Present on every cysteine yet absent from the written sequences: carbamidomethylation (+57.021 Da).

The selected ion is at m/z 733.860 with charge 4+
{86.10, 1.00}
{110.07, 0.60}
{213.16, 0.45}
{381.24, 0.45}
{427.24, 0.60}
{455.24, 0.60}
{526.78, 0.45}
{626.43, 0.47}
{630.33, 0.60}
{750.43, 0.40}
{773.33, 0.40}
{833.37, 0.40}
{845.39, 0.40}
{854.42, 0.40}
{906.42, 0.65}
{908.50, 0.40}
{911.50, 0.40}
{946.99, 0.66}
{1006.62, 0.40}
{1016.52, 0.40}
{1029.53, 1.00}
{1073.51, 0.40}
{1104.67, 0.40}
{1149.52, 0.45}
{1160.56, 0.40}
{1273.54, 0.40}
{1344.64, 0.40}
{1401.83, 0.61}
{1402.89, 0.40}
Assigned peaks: 86.10 -> imm. L/I; 110.07 -> imm. H; 1029.53 -> y20^2+; 1073.51 -> b10; 1160.56 -> b11; 1344.64 -> b13
Peptide call: [-17.0265]-QHLAPPTM[+15.9949]PTSPSSEQVGEATSPTKVQK (45%)

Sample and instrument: Origin (species): Homo sapiens. Recorded for this sample: material: induced pluripotent stem cells; strain: 32R1-P32. Cleaved with trypsin. Instrument = TripleTOF 5600.